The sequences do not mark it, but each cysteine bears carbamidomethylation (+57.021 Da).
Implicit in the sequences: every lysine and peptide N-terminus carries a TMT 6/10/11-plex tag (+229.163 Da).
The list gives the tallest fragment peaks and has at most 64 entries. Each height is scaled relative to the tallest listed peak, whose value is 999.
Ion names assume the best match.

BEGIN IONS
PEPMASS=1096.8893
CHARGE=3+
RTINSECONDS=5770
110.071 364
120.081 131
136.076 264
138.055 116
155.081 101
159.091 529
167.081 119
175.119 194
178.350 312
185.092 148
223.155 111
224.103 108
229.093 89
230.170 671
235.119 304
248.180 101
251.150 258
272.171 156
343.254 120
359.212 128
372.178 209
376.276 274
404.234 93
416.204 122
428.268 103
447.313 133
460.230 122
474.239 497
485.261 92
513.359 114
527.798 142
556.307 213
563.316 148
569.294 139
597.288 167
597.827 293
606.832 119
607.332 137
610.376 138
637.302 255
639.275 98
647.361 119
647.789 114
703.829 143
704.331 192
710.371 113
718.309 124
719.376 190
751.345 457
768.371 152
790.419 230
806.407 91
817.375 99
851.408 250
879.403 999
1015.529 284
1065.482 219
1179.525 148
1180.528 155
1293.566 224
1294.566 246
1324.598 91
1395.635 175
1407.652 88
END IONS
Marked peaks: 879.403: b5, 230.170: intact tag, 159.091: imm W, 474.239: b2, 751.345: b4, 110.071: imm H, 1015.529: y10, 136.076: imm Y, 637.302: b3, 851.408: a5, 1294.566: b8 13C, 790.419: y7, 1293.566: b8, 1065.482: b6, 556.307: y5, 372.178: int PHH, 597.288: int PGAPHH, 1180.528: b7 13C, 1179.525: b7, 359.212: b1, 460.230: int PGAPH, 485.261: int PHHL
Shortlist:
1. EDYNQWNNLIEGIGPSLTPGAPHHLSSL (prob. 90%)
Chemical formula: C144[13C]4H223N38[15N]O46 | Theoretical neutral mass: 3287.6414 Da | Mass error: +1.4 ppm | Bond coverage: 11 of 27 | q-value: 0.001 | From protein: Platelet-activating factor acetylhydrolase 2, cytoplasmic (PAFAH2, Q99487) | Organism: Homo sapiens | Neutral mass: 3287.646 Da | Order not shown by the fragments: L9-T18, P19-A21, P22-H23, H24-L28

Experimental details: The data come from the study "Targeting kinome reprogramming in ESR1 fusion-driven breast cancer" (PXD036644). Organisms in this study: Homo sapiens and Mus musculus. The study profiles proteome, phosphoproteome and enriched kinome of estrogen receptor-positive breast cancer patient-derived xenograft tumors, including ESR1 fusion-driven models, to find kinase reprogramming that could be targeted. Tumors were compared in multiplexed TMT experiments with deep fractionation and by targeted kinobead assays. Sample conditions: material: patient-derived xenograft tumor; clinical group: ER-positive breast cancer; fraction: 04. Protein cleavage by trypsin. Which instrument and fragmentation? LTQ Orbitrap and HCD.